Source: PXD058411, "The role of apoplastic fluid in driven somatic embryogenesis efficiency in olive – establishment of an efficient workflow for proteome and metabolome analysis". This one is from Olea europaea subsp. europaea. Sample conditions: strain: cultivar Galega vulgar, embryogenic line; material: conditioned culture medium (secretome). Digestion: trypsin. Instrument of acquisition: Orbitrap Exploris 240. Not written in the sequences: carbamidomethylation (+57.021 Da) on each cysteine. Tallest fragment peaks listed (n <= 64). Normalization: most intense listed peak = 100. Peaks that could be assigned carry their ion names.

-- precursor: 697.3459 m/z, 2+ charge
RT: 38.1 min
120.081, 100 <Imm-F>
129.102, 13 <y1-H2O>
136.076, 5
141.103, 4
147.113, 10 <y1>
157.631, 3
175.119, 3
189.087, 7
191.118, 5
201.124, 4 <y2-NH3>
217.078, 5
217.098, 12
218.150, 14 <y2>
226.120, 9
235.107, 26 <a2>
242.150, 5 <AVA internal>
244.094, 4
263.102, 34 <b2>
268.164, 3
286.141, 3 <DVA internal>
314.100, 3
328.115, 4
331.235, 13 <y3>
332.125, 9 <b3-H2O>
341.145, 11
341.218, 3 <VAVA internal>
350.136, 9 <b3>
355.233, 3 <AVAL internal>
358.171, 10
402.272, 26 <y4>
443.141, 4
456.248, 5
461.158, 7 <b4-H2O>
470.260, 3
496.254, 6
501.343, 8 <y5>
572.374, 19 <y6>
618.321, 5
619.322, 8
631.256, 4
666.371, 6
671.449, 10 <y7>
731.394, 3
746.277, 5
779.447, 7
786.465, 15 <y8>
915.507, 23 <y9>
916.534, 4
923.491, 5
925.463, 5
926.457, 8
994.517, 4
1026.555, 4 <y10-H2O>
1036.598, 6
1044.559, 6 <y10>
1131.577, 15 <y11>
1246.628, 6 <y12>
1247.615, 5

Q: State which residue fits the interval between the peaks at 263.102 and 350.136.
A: The peaks are 87.034 apart, matching serine (S) with residue mass 87.032.

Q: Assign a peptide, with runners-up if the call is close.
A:
1. FDSEEDVAVALAK | 99%

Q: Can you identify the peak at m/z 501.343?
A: Ion y5 is the peak at m/z 501.343: the last 5 residues (VALAK), charge 1+.

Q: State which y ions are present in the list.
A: y1, y2, y3, y4, y5, y6, y7, y8, y9, y10, y11 and y12.

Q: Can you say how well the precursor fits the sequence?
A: The calculated value is m/z 697.3459, and the resulting error is 0.0 ppm.